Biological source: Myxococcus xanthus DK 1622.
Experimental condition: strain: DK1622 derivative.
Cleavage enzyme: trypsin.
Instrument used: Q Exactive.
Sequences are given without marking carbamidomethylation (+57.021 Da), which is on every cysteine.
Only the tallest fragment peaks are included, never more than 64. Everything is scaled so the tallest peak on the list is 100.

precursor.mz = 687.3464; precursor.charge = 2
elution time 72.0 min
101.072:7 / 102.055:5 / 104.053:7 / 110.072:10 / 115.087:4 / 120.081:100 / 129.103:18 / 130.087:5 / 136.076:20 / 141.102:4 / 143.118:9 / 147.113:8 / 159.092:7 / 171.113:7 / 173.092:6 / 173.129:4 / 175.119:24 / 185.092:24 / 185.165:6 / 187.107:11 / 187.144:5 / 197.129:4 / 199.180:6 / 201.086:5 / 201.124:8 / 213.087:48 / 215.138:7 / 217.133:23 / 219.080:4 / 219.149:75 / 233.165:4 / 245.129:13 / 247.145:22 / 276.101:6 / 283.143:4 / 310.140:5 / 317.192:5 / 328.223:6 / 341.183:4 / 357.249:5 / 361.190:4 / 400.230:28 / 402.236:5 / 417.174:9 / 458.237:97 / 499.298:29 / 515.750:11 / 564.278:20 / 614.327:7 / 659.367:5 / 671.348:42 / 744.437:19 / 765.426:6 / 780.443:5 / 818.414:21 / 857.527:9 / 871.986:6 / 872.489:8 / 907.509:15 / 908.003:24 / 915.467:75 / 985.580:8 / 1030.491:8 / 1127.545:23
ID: FVPDPFGDVPGAR [confident, 99%]
Mods: none
Chemical formula: C64H92N16O18
Calculated mass: 1372.6776 Da
Bond coverage: 9 of 12
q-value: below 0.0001
Species: Myxococcus xanthus
Order not shown by the fragments: F1-V2, P10-A12
Peaks accounted for: imm(F) = 120.08; y1 = 175.12; int(PD-28) = 185.09; int(VP) = 197.13; int(PD) = 213.09; int(PF-28) = 217.13; a2 = 219.15; int(PF) = 245.13; b2 = 247.15; int(PDP) = 310.14; y4 = 400.23; int(DPFG) = 417.17; y9^2 = 458.24; y5 = 499.30; y10^2 = 515.75; y11^2 = 564.28; y6 = 614.33; y7 = 671.35; y8 = 818.41; y9 = 915.47; y10 = 1030.49; y11 = 1127.55